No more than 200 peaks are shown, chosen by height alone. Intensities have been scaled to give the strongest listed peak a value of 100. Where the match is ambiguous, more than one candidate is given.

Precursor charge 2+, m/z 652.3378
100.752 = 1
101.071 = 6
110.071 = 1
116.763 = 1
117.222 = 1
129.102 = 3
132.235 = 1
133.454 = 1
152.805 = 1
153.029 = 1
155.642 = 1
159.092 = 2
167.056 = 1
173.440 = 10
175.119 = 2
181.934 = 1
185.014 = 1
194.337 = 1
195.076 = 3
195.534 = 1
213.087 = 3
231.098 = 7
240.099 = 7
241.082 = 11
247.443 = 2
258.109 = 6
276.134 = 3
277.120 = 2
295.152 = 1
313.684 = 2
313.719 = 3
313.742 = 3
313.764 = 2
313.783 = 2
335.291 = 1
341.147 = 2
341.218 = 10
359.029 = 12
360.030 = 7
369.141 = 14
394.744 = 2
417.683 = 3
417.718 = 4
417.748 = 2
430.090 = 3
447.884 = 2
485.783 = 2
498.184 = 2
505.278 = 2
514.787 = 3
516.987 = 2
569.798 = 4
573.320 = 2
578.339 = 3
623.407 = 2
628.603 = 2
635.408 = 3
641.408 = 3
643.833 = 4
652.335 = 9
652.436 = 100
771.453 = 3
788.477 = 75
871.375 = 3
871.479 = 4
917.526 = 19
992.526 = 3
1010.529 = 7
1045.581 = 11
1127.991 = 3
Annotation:
y(6) 788.477
y(7) 917.526
b(3)-H2O 369.141
b(2)-H2O 241.082
y(8) 1045.581
precursor²⁺ 652.335
b(8) 1010.529
a(2) 231.098
internal-EQ-H2O 240.099
imm(Q) 101.071
internal-EQ 258.109
b(9)²⁺ 569.798
y(6)-NH3 771.453
y(4) 578.339
b(8)-H2O 992.526
y(8)-NH3²⁺ 514.787
y(2)-H2O 276.134
y(6)²⁺ 394.744
b(4)-H2O 498.184
y(2)-NH3 277.120
Match: EEQEPLRKQF - 99%
Mods: none | Molecular formula: C57H90N16O19 | Monoisotopic mass: 1302.6568 Da | Intensity explained: 46% | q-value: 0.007 | Neutral mass: 1302.661 Da | Residues whose order the peaks leave open: P5-L6, R7-K8

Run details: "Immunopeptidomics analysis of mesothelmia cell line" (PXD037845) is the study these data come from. The sample was prepared from Homo sapiens. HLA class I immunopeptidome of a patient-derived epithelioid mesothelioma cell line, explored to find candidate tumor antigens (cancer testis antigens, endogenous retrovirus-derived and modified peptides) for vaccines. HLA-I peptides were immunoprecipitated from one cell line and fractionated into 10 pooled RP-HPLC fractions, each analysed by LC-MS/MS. Note that the peptides were measured with no protease digestion. Spectrometer: Orbitrap Fusion.